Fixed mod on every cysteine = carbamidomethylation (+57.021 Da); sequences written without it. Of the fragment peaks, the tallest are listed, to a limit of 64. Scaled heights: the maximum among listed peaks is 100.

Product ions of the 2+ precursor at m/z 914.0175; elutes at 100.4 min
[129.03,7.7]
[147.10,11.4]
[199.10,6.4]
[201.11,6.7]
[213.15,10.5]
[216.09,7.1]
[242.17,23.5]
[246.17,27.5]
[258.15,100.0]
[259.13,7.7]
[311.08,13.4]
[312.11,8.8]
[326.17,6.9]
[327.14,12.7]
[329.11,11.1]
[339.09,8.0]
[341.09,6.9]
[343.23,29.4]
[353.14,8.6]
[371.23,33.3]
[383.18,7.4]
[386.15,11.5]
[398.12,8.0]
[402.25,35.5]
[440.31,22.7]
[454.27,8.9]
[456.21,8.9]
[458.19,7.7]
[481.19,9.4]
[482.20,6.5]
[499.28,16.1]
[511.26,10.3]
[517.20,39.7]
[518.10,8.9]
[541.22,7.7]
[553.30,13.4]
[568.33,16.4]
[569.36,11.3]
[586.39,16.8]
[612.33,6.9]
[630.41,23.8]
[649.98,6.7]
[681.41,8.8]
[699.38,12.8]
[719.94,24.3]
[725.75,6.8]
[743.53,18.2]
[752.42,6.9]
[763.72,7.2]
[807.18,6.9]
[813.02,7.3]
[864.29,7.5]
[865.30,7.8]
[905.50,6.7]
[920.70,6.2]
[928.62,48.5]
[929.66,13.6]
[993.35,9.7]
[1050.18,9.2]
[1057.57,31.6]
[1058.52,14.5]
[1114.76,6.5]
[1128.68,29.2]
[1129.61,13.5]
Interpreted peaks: 258.15 b3, 928.62 y9, 517.20 y5, 402.25 y4, 371.23 b4, 1057.57 y10, 343.23 a4, 1128.68 y11, 246.17 y2, 719.94 y14-H2O++, 630.41 y6, 743.53 y7, 586.39 b6, 568.33 b6-H2O, 499.28 b5, 1058.52 y10 isotope, 929.66 y9 isotope, 1129.61 y11 isotope, 699.38 b7, 147.10 y1, 481.19 b5-H2O, 518.10 y5 isotope, 681.41 b7-H2O, 353.14 b4-H2O, 129.03 y1-H2O, 752.42 b8-H2O
Peptide call: SGLIQSLAEGQIIDGVVK
Certainty: almost certain, 99%
Mods: none | Elemental formula: C80H139N21O27 | Backbone bonds with an ion: 13 of 17 | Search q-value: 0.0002 | Stretches of unproven order: S1-L3, G10-Q11, G15-V16

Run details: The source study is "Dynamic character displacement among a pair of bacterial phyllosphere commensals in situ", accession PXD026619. Organisms in this study: Rhizobium sp. Leaf68 and Sphingomonas sp. Leaf257. Enzymatic digestion was performed using trypsin. Acquisition: HCD on Orbitrap Fusion. MS2 resolution: low (0.5 m/z tolerance).